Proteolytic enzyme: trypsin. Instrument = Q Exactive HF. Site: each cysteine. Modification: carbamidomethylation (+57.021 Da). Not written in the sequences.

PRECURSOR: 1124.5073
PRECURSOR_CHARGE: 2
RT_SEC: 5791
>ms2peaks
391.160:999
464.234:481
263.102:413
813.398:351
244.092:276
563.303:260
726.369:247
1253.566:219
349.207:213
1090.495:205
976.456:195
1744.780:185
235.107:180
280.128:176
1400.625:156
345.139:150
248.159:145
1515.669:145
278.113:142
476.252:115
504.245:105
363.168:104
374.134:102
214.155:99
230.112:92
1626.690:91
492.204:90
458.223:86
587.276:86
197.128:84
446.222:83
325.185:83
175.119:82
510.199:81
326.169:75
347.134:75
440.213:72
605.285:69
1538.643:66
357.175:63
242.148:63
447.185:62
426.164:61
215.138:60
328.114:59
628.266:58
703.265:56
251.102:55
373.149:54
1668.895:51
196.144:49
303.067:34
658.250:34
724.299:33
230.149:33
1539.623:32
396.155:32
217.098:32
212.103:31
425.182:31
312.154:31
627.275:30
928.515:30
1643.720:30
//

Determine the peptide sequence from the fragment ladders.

Converting the precursor at m/z 1124.5073 (2+) to neutral mass gives 2247.000 Da.

y ions in order from the C-terminus, measured from water plus a proton (19.018):
y2 248.159: +229.141 = a gap, perhaps K + T
y3 349.207: +101.048 = T
y4 464.234: +115.027 = D
y5 563.303: +99.069 = V
y6 726.369: +163.066 = Y
y7 813.398: +87.029 = S
y8 976.456: +163.058 = Y
y9 1090.495: +114.039 = N
y10 1253.566: +163.071 = Y
y11 1400.625: +147.059 = F
y12 1515.669: +115.044 = D
y13 1643.720: +128.051 = Q
y14 1744.780: +101.060 = T
Remaining mass between the last y ion and MH+: 503.23 = a gap of unknown composition

b series from the N-terminal end, starting value H+ (1.007):
b2 263.102: +262.095 = a gap, perhaps D + F, or M + M
b3 391.160: +128.058 = Q
b4 504.245: +113.085 = L/I
b5 605.285: +101.040 = T

So far the sequence reads <gap 262.095>QLTQDFYNYSYVDT<gap 229.141>, with masses in place of the unread parts. I and L are not distinguished.

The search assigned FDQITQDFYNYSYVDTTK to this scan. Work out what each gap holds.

FD weighs 262.095, for the gap of 262.095.
TK weighs 229.143, for the gap of 229.141.
Peptide mass: 2247.001 Da (calculated).

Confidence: very high
Annotated peaks: [(391.16, "b3"), (464.23, "y4"), (263.10, "b2"), (813.40, "y7"), (244.09, "internal-DQ"), (563.30, "y5"), (726.37, "y6"), (1253.57, "y10"), (349.21, "y3"), (1090.50, "y9"), (976.46, "y8"), (1744.78, "y14"), (235.11, "a2"), (1400.63, "y11"), (345.14, "internal-TQD"), (248.16, "y2"), (1515.67, "y12"), (278.11, "internal-YN"), (476.25, "a4"), (504.25, "b4"), (363.17, "a3"), (374.13, "b3-NH3"), (214.16, "internal-QI-CO"), (230.11, "internal-TQ"), (1626.69, "y13-NH3"), (492.20, "internal-TQDF"), (458.22, "internal-DQIT"), (587.28, "b5-H2O"), (197.13, "internal-IT-H2O"), (446.22, "y4-H2O"), (605.29, "b5"), (357.18, "internal-DQI"), (242.15, "internal-QI"), (426.16, "internal-DFY"), (215.14, "internal-IT"), (251.10, "internal-YS"), (373.15, "b3-H2O"), (230.15, "y2-H2O"), (212.10, "internal-TQ-H2O"), (425.18, "internal-FYN"), (1643.72, "y13")]